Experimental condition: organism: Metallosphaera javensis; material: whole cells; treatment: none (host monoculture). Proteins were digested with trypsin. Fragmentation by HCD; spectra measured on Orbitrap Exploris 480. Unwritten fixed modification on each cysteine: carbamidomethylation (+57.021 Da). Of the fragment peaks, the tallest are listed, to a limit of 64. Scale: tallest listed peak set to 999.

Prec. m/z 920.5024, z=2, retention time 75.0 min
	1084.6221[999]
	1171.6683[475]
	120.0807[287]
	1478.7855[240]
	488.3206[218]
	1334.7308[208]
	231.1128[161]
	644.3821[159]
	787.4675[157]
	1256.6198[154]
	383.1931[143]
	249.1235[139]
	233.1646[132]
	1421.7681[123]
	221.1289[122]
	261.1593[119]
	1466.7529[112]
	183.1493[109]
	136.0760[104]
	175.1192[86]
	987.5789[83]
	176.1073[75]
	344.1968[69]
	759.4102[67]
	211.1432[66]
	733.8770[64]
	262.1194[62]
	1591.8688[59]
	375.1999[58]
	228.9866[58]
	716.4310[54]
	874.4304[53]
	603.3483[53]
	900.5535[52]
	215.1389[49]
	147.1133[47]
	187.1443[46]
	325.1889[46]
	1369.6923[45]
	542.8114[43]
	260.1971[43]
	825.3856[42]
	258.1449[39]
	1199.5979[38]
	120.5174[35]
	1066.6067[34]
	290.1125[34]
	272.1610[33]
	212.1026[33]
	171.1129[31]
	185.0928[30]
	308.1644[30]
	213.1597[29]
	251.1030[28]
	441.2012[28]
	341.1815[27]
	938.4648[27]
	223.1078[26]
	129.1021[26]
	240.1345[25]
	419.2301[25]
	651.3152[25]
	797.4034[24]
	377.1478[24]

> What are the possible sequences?
1. FTLGSYSPSIALDLSLR: 90%

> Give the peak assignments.
175.1192 y1+ | 488.3206 y4+ | 603.3483 y5+ | 716.4310 y6+ | 787.4675 y7+ | 900.5535 y8+ | 987.5789 y9+ | 1171.6683 y11+ | 1334.7308 y12+ | 1421.7681 y13+ | 1478.7855 y14+ | 1591.8688 y15+ | 249.1235 b2+ | 419.2301 b4+ | 231.1128 b2-H2O+ | 344.1968 b3-H2O+ | 651.3152 b6-H2O+ | 221.1289 a2+ | 171.1129 int LG | 185.0928 int SP | 187.1443 int TL-CO | 215.1389 int TL | 223.1078 int SY-CO | 240.1345 int LGS-H2O | 251.1030 int SY | 258.1449 int LGS | 272.1610 int TLG | 120.0807 imm. F | 136.0760 imm. Y